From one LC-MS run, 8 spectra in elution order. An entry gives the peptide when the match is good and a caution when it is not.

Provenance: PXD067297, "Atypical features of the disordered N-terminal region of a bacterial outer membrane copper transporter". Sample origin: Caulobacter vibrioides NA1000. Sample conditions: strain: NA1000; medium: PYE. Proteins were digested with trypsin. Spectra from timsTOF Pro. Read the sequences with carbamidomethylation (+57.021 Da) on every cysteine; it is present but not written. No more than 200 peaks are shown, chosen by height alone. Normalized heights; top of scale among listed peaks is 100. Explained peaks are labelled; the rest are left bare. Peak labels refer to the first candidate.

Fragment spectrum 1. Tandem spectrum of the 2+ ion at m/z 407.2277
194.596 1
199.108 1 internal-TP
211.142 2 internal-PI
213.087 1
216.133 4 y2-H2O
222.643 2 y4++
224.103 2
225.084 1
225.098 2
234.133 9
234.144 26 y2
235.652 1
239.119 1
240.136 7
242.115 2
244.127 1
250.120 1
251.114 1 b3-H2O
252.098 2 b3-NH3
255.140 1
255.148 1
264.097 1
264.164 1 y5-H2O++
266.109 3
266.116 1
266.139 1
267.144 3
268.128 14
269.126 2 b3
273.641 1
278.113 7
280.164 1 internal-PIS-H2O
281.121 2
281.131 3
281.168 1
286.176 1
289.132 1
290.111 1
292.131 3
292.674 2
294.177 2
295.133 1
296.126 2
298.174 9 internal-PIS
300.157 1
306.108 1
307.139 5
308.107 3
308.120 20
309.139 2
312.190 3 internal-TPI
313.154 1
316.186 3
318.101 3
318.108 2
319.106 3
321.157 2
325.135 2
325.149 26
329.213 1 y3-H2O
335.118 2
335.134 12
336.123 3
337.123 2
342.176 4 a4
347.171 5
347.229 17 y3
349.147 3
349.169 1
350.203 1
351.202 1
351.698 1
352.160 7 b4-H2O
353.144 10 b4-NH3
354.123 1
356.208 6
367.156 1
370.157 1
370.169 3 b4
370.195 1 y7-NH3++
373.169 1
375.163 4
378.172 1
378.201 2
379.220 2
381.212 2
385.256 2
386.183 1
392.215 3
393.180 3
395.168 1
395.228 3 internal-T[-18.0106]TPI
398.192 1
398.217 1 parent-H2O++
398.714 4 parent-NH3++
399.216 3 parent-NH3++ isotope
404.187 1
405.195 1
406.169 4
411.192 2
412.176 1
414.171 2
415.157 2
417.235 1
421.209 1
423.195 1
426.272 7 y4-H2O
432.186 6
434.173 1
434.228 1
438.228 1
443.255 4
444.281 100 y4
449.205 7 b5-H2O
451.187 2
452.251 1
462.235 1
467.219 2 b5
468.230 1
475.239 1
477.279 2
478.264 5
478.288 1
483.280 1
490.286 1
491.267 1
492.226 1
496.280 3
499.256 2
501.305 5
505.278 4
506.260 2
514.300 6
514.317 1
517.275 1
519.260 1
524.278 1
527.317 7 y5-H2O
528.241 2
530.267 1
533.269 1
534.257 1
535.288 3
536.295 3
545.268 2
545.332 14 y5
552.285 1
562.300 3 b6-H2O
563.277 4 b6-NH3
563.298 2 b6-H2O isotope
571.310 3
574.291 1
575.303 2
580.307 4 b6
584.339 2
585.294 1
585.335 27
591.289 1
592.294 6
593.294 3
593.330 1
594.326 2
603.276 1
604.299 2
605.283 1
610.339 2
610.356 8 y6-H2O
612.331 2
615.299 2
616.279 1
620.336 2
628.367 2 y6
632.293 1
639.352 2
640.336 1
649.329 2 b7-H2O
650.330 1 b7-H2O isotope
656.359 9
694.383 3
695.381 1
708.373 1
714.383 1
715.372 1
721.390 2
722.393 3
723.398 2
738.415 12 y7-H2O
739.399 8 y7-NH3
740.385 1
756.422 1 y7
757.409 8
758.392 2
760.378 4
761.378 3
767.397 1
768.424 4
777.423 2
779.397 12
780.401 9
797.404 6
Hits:
1. GQT[-18.0106]TPISK: probable
2. GQTT[-18.0106]PISK: unlikely
Positional isomers that this scan does not fully resolve.
Protein's organism: Caulobacter vibrioides

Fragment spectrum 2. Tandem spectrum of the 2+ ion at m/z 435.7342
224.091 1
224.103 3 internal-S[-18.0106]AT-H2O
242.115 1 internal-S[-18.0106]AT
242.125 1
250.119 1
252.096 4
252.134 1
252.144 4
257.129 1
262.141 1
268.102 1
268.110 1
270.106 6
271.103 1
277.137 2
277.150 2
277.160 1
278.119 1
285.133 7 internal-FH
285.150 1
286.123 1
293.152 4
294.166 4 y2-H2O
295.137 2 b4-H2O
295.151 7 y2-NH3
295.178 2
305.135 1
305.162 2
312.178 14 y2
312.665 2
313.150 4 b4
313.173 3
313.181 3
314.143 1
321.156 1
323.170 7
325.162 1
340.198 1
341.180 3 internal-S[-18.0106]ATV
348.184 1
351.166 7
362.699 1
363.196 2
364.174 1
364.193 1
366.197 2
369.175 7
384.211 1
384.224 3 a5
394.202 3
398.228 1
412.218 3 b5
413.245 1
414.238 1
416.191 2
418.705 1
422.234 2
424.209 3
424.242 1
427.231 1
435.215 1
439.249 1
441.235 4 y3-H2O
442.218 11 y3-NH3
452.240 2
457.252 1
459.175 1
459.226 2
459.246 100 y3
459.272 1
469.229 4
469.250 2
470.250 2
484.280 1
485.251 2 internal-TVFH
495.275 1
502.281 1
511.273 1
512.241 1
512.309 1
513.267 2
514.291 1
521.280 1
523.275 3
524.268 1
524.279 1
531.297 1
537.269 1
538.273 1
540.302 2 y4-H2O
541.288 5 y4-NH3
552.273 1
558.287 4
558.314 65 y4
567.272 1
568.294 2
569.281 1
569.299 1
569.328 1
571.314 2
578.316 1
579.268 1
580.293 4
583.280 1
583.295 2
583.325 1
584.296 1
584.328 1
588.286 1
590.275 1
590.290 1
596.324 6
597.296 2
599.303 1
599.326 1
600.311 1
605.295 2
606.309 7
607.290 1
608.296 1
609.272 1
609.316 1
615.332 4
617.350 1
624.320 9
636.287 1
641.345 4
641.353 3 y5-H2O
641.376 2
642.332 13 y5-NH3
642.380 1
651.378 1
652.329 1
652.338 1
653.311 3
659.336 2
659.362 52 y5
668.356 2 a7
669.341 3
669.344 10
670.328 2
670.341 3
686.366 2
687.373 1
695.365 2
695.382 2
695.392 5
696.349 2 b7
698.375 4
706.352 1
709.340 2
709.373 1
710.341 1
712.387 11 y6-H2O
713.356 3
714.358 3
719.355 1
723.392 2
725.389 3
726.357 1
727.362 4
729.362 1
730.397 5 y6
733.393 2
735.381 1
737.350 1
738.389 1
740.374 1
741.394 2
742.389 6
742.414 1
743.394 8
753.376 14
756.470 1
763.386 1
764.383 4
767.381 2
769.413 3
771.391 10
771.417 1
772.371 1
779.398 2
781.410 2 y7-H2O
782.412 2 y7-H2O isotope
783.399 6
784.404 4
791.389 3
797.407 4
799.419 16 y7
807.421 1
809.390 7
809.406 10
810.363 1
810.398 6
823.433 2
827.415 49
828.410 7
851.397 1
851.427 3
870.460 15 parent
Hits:
1. AS[-18.0106]ATVFHR: probable
Protein's organism: Caulobacter vibrioides

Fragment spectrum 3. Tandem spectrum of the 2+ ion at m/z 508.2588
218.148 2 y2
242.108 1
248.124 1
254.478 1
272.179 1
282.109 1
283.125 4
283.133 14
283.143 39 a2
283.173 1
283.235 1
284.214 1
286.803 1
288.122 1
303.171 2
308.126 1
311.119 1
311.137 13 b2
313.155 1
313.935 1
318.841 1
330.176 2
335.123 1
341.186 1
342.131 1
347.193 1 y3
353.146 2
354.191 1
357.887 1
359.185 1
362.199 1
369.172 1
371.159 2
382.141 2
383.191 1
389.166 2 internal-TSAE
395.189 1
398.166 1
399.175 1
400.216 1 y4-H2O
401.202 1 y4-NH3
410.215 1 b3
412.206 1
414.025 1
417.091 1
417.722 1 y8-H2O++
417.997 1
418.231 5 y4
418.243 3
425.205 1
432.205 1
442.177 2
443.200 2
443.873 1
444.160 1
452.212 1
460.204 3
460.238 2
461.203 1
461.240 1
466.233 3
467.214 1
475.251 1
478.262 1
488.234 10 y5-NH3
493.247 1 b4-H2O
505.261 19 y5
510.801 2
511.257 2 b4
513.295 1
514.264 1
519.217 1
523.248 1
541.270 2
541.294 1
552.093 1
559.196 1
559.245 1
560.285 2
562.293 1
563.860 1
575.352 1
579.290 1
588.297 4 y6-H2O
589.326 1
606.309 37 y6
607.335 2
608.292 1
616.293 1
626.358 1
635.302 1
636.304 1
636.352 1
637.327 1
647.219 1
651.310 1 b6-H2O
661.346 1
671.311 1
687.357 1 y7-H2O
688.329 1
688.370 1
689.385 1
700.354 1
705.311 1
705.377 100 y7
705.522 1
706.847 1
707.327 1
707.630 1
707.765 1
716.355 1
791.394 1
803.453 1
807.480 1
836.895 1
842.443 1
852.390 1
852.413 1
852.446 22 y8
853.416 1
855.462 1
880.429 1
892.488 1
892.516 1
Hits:
1. YFVTSAEAK: confident
Protein's organism: Caulobacter vibrioides

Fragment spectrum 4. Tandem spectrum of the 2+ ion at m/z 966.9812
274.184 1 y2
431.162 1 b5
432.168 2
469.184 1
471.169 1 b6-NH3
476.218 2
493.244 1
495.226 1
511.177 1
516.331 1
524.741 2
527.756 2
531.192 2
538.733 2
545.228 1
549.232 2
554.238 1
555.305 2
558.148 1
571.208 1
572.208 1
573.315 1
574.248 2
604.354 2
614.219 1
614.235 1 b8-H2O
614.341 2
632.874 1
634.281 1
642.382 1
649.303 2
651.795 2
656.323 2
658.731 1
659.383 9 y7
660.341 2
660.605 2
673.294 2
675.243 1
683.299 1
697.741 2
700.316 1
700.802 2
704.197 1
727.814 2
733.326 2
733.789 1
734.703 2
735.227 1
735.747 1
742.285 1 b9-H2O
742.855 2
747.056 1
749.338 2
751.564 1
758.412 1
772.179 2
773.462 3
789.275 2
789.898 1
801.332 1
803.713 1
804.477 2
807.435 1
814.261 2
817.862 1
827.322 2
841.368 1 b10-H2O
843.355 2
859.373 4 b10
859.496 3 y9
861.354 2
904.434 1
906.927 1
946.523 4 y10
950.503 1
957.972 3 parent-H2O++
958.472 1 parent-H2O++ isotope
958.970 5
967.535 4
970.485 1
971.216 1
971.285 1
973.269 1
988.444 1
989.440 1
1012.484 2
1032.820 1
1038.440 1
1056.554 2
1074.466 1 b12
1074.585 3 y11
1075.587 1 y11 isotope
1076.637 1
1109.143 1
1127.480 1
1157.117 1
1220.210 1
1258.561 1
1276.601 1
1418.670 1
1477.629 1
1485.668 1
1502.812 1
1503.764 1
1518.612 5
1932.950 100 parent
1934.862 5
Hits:
1. MGGGQGGSQVQSSLGSGAIVR: possible

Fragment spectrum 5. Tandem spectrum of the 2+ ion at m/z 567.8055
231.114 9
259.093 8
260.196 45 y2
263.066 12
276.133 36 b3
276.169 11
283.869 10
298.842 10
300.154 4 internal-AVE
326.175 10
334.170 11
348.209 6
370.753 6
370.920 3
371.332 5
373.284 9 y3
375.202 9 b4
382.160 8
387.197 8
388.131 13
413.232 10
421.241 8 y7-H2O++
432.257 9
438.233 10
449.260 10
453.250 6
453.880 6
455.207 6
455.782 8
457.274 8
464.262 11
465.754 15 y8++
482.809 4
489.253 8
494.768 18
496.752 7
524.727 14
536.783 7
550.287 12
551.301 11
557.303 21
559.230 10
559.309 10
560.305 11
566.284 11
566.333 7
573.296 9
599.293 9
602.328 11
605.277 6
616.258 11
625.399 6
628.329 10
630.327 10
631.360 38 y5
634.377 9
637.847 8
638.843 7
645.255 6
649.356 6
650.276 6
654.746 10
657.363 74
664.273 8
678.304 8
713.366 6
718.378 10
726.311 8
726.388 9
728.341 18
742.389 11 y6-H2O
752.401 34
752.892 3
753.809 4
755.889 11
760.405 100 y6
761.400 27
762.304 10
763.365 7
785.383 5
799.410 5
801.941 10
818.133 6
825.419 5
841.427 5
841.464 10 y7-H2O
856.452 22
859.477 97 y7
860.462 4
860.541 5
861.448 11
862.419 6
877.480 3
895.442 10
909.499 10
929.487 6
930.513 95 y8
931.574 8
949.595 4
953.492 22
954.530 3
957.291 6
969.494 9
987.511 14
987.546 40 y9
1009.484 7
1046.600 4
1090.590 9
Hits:
1. FGAVEEEILK: confident
Protein's organism: Caulobacter vibrioides

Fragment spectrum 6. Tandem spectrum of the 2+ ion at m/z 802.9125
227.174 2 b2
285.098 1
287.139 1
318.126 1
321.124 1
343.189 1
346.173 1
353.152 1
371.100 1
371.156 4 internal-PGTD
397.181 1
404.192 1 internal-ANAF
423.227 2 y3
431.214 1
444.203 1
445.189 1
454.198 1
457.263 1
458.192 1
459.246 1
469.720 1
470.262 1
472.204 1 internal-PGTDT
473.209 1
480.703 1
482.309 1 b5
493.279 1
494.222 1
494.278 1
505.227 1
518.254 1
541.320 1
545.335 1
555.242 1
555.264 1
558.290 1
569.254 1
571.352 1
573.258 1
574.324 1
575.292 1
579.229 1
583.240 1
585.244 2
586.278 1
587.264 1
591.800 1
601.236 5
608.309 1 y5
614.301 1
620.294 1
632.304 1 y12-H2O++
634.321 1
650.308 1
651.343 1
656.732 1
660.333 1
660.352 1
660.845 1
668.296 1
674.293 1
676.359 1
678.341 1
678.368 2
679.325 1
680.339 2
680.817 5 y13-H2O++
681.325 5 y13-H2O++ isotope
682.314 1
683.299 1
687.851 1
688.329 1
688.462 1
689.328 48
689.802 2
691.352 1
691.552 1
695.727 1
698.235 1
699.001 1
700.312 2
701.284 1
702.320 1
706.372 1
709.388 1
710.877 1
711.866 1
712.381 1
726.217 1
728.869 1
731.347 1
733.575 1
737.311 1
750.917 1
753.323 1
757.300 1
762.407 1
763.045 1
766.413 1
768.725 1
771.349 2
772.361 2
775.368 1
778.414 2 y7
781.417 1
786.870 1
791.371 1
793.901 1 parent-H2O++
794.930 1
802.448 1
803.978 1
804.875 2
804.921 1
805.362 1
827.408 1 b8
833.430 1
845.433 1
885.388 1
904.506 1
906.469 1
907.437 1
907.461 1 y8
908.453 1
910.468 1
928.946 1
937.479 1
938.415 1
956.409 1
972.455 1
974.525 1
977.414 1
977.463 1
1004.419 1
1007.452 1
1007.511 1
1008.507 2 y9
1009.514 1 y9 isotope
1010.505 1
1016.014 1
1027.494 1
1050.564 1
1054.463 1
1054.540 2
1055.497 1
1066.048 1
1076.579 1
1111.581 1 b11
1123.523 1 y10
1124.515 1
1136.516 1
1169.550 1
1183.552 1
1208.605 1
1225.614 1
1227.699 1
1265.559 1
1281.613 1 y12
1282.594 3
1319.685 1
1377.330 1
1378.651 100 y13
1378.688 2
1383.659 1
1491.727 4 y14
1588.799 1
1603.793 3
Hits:
1. ILPGTDTEVANAFQ[+0.9840]K: likely
2. ILPGTDTEVAN[+0.9840]AFQK: unlikely
Positional isomers that this scan does not fully resolve.

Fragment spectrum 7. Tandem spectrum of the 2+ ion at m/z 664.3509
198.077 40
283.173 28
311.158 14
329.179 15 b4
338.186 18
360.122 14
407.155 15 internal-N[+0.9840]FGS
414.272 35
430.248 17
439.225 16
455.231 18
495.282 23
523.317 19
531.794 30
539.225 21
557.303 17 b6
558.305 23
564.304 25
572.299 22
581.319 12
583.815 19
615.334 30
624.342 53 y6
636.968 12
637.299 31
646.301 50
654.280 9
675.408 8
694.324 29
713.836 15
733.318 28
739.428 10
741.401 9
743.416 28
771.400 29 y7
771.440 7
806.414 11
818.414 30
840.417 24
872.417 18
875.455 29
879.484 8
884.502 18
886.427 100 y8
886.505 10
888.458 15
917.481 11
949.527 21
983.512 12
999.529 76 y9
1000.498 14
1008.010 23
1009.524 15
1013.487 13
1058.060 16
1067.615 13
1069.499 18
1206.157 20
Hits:
1. GGTLLN[+0.9840]FGSYGLK: possible

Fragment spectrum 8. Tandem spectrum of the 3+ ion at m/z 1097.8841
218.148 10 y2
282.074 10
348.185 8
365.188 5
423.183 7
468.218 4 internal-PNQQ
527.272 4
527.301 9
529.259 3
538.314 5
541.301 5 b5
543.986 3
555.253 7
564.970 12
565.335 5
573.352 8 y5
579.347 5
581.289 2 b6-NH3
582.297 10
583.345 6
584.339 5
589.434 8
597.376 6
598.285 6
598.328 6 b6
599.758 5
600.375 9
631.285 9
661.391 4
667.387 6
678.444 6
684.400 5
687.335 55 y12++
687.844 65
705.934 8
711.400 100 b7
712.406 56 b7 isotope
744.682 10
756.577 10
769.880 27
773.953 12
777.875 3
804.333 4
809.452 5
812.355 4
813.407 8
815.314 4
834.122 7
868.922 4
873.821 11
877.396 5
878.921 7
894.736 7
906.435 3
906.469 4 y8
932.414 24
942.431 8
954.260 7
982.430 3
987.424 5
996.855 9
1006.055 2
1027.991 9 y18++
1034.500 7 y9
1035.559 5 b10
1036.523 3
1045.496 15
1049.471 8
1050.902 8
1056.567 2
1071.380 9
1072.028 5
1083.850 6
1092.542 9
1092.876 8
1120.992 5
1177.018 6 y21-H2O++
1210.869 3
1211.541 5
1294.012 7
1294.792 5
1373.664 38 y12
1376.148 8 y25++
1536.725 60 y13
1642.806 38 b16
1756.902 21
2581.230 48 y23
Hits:
1. ALLQDGIPLNDSGNYAIYPNQQMDSELIAK: probable
Protein's organism: Caulobacter vibrioides